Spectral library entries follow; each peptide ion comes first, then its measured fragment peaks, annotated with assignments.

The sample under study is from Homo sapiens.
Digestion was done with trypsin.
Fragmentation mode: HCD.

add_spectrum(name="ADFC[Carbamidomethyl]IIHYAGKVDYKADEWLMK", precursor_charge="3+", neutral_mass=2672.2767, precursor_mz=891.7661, mz=np.array([1298.615,1278.644,1277.635,1198.588,1184.600,1183.583,1180.567,1179.580,1178.566,1091.537,1090.563,1034.031,1021.456,1020.495,977.485,948.481,935.452,908.951,857.397,848.412,829.745,821.385,776.391,745.860,720.353,706.356,694.360,637.821,607.249,592.294,577.320,516.247,504.241,494.170,405.165,403.162,392.161,391.240,341.147,334.141,293.092,278.154,275.081,261.161,260.107,244.093,233.166,225.099,217.137,210.026,197.129,187.072,178.054,169.134,159.092,147.113,136.076,133.061,133.044,130.087,129.103,120.081,110.072,104.054]), ab=np.array([22,22,19,19,17,17,15,43,32,21,17,38,18,25,41,13,15,22,23,13,28,15,15,21,14,14,16,15,23,25,17,14,15,23,18,21,24,13,14,15,100,46,18,19,28,16,16,14,18,19,13,19,48,20,13,58,40,28,45,24,84,97,24,17]), ion=["y10","","","b20 2+","","y9","","","","","y18 2+","y17 2+","","","y16 2+","","","y15 2+","b7","","y20 3+","y6","","b13 2+","","y5","","","b5","y9 2+","y4","","","b4","","","","y3","","b3","","y2","","","","","","","","","","b2","","","imm W","y1","imm Y","","imm C(cam)","y1-NH3","y1-H2O","imm F","imm H","imm M"])
Reliability: confident, 99%

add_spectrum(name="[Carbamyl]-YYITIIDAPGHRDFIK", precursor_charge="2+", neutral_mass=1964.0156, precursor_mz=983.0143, mz=np.array([1581.869,1558.767,1482.809,1465.779,1382.767,1381.764,1341.645,1336.683,1314.609,1313.607,1268.677,1251.649,1201.526,1155.591,1142.605,1141.592,1140.557,1137.575,1122.574,1087.500,1042.582,1040.562,1027.516,1022.543,974.508,974.005,969.526,960.499,931.439,925.467,912.482,910.465,909.953,894.448,881.929,873.466,872.463,853.422,841.438,839.427,815.453,810.436,791.440,741.909,697.354,679.345,678.388,669.355,584.271,566.350,566.261,560.891,540.247,483.223,444.246,407.264,384.155,356.160,311.139,263.139,201.123,193.097,148.076,147.113]), ab=np.array([32,3,55,3,20,20,3,3,12,8,69,6,3,49,10,9,3,3,3,3,14,100,3,7,14,10,66,3,3,11,3,12,8,4,17,8,3,7,7,3,3,4,10,9,12,50,3,3,37,4,78,15,3,45,3,3,83,98,4,22,3,55,8,4]), ion=["","b13","y13","y13-NH3","y12 iso1","y12","","","","","y11","y11-NH3","","y10","","","","y10-H2O","","","","y9","","y9-H2O","precursor-NH3 2+","precursor-H2O 2+","y8","","","b7","","","b15 2+","","","","y7","b14 2+","","","y6","b6","","y13 2+","b5","b5-H2O","y5","","b4","","b4-H2O","","","b3","","y3","","","","","","","","y1"])
Reliability: confident, 99%